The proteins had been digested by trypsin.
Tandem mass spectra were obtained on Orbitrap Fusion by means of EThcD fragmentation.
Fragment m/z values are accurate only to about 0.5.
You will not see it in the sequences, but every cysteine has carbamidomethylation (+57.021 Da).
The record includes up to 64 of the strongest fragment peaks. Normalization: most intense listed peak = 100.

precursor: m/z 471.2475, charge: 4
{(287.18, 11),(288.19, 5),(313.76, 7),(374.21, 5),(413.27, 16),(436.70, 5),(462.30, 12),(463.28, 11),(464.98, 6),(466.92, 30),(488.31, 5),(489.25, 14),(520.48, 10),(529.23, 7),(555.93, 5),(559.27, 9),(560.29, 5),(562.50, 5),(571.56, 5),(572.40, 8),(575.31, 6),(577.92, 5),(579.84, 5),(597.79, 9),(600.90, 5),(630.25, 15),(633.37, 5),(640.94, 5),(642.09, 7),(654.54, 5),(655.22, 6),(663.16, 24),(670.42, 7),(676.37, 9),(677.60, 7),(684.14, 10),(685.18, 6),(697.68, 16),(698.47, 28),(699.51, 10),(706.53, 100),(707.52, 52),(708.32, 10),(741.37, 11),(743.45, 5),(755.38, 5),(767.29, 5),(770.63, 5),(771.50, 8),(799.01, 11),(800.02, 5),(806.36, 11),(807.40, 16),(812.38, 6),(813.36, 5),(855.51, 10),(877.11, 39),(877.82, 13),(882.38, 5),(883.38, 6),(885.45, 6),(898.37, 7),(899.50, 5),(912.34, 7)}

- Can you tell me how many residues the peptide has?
  17 residues in total.

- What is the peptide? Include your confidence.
  IRSDHDNAIDGLSEVIK, 0.99

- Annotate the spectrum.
  m/z 287.18: c2
m/z 488.31: y4
m/z 489.25: c4
m/z 520.48: c9^2
m/z 559.27: z5
m/z 575.31: y5
m/z 597.79: b11^2
m/z 663.16: c12^2
m/z 706.53: c13^2
m/z 741.37: c6
m/z 799.01: z15^2
m/z 855.51: c7
m/z 877.11: c16^2 or z16^2

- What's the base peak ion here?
  It is c13^2 at m/z 706.53: the first 13 residues (IRSDHDNAIDGLS), charge 2+.